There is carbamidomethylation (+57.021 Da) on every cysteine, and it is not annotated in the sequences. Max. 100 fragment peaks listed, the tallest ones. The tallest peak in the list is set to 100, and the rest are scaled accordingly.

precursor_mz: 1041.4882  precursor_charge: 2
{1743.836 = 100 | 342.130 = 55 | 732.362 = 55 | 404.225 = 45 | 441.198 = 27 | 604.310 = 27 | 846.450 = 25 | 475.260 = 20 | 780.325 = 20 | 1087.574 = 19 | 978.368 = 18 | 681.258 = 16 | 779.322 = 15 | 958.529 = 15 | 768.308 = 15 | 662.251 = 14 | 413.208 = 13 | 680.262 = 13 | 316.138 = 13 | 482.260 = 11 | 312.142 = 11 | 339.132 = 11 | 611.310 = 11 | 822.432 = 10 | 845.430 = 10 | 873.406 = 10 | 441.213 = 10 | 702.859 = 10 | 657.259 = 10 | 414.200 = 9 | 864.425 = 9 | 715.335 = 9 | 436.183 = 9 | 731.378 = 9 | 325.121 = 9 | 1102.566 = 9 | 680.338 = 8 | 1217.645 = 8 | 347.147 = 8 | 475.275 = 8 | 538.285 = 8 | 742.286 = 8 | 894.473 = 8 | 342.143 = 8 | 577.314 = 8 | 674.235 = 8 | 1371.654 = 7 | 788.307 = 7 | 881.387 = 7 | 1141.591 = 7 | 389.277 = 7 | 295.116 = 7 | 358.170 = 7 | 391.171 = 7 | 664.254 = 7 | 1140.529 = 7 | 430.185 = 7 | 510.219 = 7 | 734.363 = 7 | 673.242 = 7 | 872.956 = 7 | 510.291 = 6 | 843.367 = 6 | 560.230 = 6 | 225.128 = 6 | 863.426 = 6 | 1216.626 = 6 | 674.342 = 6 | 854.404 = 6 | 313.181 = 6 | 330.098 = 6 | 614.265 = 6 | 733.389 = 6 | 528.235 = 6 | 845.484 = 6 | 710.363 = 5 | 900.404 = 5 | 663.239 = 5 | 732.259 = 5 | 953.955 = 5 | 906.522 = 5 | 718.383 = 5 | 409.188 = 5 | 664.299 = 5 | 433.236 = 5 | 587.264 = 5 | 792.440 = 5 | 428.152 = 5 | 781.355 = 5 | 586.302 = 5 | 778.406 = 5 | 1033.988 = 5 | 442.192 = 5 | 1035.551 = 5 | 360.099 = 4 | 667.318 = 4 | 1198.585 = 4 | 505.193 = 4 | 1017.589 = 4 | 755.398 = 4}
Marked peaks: y3+ +TQR (404.225); y4+ +A (475.260); y5+ +E (604.310); y6+ +Q (732.362); y8+ +LI (958.529); y9+ +E (1087.574); y10+ +E (1216.626); y15+ (1743.836); y16++ +Y (953.955); b2+ +[+27.9949]-FY (339.132); b3+ +P (436.183); b5+ +ED (680.262); b6+ +V (779.322); y6-NH3+ (715.335); y15-H2O++ (863.426); b5-H2O+ (662.251); int PED (342.130); int PEDV (441.198); int YPED (505.193)
Best candidate: [+27.9949]-FYPEDVSEELIQEATQR
ID confidence: 0.90
Also possible: none close
Modifications: formylation on the N-terminus | Calculated mass: 2080.9589 Da | Mass error: +1.4 ppm | Explained intensity: 42% | Bond coverage: 12 of 16 | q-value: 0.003 | Precursor neutral mass: 2080.962 Da

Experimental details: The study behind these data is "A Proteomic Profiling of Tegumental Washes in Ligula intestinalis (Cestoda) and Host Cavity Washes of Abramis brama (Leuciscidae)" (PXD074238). Recorded for this sample: extract: PBS wash with protease inhibitors. The proteins underwent trypsin digestion. The data come from timsTOF Pro.